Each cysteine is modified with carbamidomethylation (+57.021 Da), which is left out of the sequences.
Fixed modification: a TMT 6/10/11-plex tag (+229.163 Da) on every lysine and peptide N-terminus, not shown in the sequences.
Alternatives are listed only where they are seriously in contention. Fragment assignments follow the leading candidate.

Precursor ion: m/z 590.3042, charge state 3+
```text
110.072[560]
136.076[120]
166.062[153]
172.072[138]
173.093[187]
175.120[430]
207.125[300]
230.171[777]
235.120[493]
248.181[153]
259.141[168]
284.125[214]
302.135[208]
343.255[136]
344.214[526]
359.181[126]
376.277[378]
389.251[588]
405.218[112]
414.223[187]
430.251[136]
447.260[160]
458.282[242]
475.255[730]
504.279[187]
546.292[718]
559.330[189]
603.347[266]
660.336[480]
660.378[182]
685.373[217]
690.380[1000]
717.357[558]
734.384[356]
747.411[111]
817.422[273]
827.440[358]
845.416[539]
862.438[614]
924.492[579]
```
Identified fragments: 110.072 [immonium H]; 172.072 [internal NG]; 175.120 [y1]; 207.125 [internal PH-CO]; 230.171 [intact tag]; 235.120 [internal PH]; 259.141 [y2-NH3]; 284.125 [internal SVN(deam)-H2O]; 302.135 [internal SVN(deam)]; 344.214 [b1]; 389.251 [y3]; 405.218 [y7-H2O^2+]; 414.223 [y7^2+]; 447.260 [a2]; 475.255 [b2]; 504.279 [y4]; 546.292 [b3]; 603.347 [y5]; 660.336 [b4]; 690.380 [y6]; 717.357 [b5]; 817.422 [a6]; 827.440 [y7]; 845.416 [b6]; 924.492 [y8]
Best match: NMANGQPHSVN(deam)ITR [very strong, 99%]
Chemical formula: C70[13C]4H122N23[15N]O24S
Theoretical neutral mass: 1767.8889 Da
Mass error: +1.1 ppm
Bonds covered: 12 of 13
Protein match: Contactin-associated protein-like 2 (Cntnap2, Q9CPW0)
Residues: 1107-1120
Organism: Mus musculus
Stretches of unproven order: I12-T13

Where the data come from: Taxon: Mus musculus. Conditions of this sample: strain: C57BL/6J; material: pancreatic islets.